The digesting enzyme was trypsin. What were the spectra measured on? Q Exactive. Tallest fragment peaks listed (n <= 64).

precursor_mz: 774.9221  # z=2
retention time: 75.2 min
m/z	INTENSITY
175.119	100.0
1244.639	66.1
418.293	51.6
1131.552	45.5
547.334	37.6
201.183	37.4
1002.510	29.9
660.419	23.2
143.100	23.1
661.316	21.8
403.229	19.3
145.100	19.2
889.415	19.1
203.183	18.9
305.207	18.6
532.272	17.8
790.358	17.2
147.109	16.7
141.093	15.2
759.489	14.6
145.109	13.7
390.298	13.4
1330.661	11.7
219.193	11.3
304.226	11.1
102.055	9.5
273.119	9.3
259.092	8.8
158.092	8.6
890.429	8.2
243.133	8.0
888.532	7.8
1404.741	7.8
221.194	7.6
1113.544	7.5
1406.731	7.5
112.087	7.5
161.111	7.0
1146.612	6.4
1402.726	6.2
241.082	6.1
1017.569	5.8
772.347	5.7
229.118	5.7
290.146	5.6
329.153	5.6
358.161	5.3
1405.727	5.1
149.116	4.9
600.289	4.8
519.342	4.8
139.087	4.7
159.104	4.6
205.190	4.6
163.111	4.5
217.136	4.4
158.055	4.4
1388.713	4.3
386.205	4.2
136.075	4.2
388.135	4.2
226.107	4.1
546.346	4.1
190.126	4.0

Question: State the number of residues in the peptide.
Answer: The peptide has 10 residues.

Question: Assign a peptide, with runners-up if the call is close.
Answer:
1) [iTRAQ8plex]-IQ[Deamidated]LVEEELDR, 0.99

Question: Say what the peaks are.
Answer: 175.119 (y1) | 418.293 (b1) | 1131.552 (y9) | 547.334 (b2) | 1002.510 (y8) | 660.419 (b3) | 661.316 (y5) | 403.229 (y3) | 889.415 (y7) | 532.272 (y4) | 790.358 (y6) | 759.489 (b4) | 390.298 (a1) | 102.055 (immonium E) | 273.119 (y2-NH3) | 259.092 (int. EE) | 158.092 (y1-NH3) | 243.133 (int. Q[Deamidated]L) | 888.532 (b5) | 1113.544 (y9-H2O) | 112.087 (immonium R-NH3) | 1146.612 (b7) | 241.082 (int. EE-H2O) | 1017.569 (b6) | 772.347 (y6-H2O) | 229.118 (int. VE) | 290.146 (y2) | 358.161 (int. VEE) | 519.342 (a2) | 386.205 (y3-NH3) | 388.135 (int. EEE)

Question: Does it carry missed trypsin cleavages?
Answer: Missed sites: 0.